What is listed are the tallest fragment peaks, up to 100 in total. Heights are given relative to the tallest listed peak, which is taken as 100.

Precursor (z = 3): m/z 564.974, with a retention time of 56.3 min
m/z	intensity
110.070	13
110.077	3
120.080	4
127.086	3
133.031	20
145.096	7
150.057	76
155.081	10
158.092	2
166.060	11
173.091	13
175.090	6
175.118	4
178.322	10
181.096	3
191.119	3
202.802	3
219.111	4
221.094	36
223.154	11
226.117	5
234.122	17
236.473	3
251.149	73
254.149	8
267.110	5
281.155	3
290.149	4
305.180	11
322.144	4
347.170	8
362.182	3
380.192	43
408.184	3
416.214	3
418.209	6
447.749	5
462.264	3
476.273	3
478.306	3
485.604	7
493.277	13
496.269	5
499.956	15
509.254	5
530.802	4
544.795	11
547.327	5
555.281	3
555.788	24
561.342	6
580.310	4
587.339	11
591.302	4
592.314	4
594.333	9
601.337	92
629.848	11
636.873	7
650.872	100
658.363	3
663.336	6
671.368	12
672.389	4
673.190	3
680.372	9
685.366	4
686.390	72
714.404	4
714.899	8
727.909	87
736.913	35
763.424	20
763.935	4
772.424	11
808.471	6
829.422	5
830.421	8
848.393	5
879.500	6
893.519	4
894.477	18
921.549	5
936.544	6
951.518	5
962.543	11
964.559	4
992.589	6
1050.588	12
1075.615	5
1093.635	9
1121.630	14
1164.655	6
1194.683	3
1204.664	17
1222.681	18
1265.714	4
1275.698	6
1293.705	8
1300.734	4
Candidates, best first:
1. LHELSTGRPPLVATAM (very strong, 99%)
Modifications: none
Theoretical neutral mass: 1691.9029 Da
Share of listed intensity explained: 60%
Cleavages seen: 12 of 15
Peptide ends: one end was not made by the enzyme
Residues whose order the peaks leave open: L1-H2, T6-R8
Peaks accounted for: 110.070: Imm-H, 145.096: internal AT-CO, 150.057: y(1), 155.081: internal AT-H2O, 173.091: internal AT, 221.094: y(2), 223.154: a(2), 251.149: b(2), 267.110: internal HE, 322.144: y(3), 362.182: b(3)-H2O, 380.192: b(3), 493.277: b(4), 496.269: b(9)^2+, 544.795: b(10)^2+, 580.310: b(5), 592.314: y(12)-NH3^2+, 601.337: b(11)^2+, 650.872: b(12)^2+, 686.390: b(13)^2+, 727.909: b(14)-H2O^2+, 736.913: b(14)^2+, 763.424: b(15)-H2O^2+, 894.477: b(8), 1300.734: b(12)

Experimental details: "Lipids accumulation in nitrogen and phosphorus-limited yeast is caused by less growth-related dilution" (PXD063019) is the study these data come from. Species listed for the study: Yarrowia lipolytica and Rhodotorula toruloides. Conditions of this sample: strain: IFO0880; material: cells; method: label-free data-dependent acquisition, Orbitrap Fusion Lumos. Proteins were subjected to digestion with trypsin. Precursors were fragmented using HCD.